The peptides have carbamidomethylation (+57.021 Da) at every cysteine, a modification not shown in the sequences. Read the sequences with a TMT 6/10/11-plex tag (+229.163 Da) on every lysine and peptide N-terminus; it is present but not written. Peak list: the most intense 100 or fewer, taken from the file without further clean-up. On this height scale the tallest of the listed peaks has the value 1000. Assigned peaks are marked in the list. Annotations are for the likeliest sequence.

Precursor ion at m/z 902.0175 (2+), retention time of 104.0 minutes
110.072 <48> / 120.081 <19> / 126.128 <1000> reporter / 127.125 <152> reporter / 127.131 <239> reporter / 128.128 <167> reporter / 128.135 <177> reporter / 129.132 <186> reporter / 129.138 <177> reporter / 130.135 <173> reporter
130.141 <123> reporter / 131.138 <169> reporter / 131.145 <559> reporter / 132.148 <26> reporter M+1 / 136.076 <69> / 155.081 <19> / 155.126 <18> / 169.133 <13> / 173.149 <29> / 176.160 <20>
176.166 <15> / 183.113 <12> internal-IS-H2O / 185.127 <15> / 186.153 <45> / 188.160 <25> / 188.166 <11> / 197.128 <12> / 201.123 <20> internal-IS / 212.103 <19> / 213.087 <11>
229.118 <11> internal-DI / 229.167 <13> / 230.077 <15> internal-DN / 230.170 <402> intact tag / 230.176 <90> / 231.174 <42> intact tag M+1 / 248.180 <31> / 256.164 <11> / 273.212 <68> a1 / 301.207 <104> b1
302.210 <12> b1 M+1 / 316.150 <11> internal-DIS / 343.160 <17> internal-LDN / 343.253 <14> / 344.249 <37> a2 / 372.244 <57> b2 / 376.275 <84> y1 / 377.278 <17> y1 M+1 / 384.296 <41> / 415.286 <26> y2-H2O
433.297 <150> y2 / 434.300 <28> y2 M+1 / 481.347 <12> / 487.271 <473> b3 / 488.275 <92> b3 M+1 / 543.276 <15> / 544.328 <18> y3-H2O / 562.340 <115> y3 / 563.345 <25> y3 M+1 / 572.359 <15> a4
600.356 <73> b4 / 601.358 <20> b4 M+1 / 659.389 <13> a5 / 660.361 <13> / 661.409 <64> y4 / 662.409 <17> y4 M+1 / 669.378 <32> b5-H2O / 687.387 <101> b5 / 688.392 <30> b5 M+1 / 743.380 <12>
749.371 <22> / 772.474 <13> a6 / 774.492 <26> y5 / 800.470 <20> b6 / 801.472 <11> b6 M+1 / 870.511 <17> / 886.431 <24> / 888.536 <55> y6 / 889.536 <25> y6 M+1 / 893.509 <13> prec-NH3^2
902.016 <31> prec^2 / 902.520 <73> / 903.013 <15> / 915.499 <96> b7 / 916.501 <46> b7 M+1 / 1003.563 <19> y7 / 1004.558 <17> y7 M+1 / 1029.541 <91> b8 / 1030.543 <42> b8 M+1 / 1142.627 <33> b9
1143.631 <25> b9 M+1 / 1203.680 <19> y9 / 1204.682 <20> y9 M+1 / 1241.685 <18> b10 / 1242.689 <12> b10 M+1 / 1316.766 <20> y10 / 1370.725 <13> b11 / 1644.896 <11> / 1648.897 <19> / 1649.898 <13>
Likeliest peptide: AADISLDNLVEGK
Confidence in the match: 0.99
Could also be: -
Precursor error: +0.7 ppm
Protein match: TP53-binding protein 1 (TP53BP1, Q12888)
Location: 1614-1626
Protein's organism: Homo sapiens
Measured neutral mass: 1802.020 Da

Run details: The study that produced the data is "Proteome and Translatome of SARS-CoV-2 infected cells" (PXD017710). Organism(s): Homo sapiens. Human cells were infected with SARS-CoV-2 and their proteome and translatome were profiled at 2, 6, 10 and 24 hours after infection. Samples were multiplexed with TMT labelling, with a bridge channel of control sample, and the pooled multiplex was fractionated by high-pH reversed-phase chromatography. Sample details: run type: fraction series; material: cells; fraction: 4. Digested with trypsin. Tandem mass spectra were obtained on Q Exactive HF by means of HCD fragmentation.